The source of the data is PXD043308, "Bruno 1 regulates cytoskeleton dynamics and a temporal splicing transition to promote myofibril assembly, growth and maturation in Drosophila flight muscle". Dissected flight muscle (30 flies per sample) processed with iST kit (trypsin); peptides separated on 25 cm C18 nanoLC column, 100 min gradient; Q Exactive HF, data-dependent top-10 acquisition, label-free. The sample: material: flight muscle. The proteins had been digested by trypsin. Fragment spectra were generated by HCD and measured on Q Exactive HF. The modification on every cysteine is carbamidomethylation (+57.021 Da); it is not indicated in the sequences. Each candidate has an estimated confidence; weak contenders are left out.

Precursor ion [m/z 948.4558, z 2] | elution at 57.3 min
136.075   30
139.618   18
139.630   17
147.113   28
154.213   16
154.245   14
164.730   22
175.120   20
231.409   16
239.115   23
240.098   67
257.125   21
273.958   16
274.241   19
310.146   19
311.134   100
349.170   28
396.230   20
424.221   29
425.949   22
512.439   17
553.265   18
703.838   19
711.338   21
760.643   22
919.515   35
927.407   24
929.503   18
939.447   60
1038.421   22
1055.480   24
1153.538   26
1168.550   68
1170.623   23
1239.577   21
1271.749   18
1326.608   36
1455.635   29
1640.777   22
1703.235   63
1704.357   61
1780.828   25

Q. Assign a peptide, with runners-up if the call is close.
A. QQALESALQESSQFSDK
Confidence: 0.99
Alternative assignments: nothing close

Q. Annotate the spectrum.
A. [(147.113, "y1+"), (239.115, "b2-H2O+"), (240.098, "b2-NH3+"), (257.125, "b2+"), (310.146, "b3-H2O+"), (311.134, "b3-NH3+"), (349.170, "y3+"), (424.221, "b4-NH3+"), (553.265, "b5-NH3+"), (711.338, "y6+"), (927.407, "y8+"), (939.447, "precursor-H2O++"), (1038.421, "y9-NH3+"), (1055.480, "y9+"), (1168.550, "y10+"), (1239.577, "y11+"), (1326.608, "y12+"), (1455.635, "y13+")]